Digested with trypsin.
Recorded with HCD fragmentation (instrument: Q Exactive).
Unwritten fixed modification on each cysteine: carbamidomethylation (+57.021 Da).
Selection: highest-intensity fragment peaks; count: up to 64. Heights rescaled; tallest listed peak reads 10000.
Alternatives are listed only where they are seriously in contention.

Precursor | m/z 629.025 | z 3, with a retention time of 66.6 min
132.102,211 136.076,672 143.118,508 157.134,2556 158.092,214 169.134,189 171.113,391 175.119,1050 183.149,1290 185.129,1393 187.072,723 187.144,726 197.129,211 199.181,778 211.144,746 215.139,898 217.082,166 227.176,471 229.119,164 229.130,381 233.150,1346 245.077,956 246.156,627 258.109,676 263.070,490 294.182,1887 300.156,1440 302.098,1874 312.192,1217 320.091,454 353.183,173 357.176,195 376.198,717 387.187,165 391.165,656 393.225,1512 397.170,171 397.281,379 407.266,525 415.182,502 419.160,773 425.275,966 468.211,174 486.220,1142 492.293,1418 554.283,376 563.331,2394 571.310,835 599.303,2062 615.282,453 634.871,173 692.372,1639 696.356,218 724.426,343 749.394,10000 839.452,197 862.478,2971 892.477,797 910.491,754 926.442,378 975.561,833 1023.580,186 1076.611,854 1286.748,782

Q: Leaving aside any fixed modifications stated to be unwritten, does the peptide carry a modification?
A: Modifications to report: none.

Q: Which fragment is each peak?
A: 175.119 is y1 +R, 246.156 is y2 +A, 393.225 is y3 +F, 492.293 is y4 +V, 563.331 is y5 +A, 692.372 is y6 +E, 749.394 is y7 +G, 862.478 is y8 +I, 975.561 is y9 +L, 1076.611 is y10 +T, 1286.748 is y12 +PL, 185.129 is b2 +AL, 300.156 is b3 +D, 486.220 is b5 +EG, 599.303 is b6 +I, 696.356 is b7 +P, 910.491 is b9 +LT, 1023.580 is b10 +L, 158.092 is y1-NH3, 229.130 is y2-NH3, 376.198 is y3-NH3, 634.871 is y12-H2O(2+), 468.211 is b5-H2O, 892.477 is b9-H2O, 157.134 is a2, 571.310 is a6, 143.118 is int(GI-CO), 171.113 is int(GI), 183.149 is int(IP-CO), 187.072 is int(EG), 187.144 is int(LT-CO), 197.129 is int(LT-H2O), 199.181 is int(LI-CO), 211.144 is int(IP), 215.139 is int(LT), 217.082 is int(DE-CO), 227.176 is int(LI), 229.119 is int(LD), 245.077 is int(DE), 258.109 is int(GEA), 294.182 is int(PLT-H2O), 302.098 is int(DEG), 312.192 is int(PLT), 357.176 is int(GEAV), 415.182 is int(LDEG), 425.275 is int(IPLT)

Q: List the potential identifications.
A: ALDEGIPLTLIGEAVFAR
Estimated probability: 0.90

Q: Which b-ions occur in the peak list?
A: b2, b3, b5, b6, b7, b9 and b10.

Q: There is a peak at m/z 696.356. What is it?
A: The peak at m/z 696.356 belongs to b7, i.e. the first 7 residues (ALDEGIP), charge 1+.

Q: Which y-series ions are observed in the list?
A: y1, y2, y3, y4, y5, y6, y7, y8, y9, y10 and y12.